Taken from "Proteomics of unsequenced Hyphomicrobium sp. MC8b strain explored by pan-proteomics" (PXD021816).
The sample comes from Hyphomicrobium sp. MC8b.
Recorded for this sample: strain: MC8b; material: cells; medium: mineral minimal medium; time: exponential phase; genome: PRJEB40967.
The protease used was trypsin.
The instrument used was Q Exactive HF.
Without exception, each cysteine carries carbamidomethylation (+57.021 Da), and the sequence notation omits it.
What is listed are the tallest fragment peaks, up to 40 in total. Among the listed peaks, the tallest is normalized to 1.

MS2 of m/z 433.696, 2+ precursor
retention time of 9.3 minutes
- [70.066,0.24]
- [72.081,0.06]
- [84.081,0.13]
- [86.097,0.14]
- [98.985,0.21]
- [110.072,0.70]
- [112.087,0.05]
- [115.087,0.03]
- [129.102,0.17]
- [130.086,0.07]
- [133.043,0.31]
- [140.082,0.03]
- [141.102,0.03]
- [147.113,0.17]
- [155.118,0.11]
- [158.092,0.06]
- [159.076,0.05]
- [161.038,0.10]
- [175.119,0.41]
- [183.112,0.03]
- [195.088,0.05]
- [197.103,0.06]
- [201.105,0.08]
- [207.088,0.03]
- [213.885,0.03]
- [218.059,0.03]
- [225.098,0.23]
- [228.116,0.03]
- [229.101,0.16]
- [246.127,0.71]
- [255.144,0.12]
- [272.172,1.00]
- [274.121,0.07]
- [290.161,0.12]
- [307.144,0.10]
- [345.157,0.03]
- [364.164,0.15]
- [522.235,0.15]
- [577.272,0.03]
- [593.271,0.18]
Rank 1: CLASAGCK
Match confidence: very high, 99%
Other contenders: none
Modifications: only the fixed ones | Calculated monoisotopic mass: 865.3786 Da | Explained intensity: 37% | Precursor neutral mass: 865.377 Da | Stretches of unproven order: C1-L2, S4-A5
Ions assigned:
  147.113 y1
  307.144 y2
  364.164 y3
  522.235 y5
  593.271 y6
  274.121 b2
  345.157 b3
  129.102 y1-H2O
  130.086 y1-NH3
  133.043 a1
  246.127 a2
  84.081 immonium K-NH3
  86.097 immonium L/I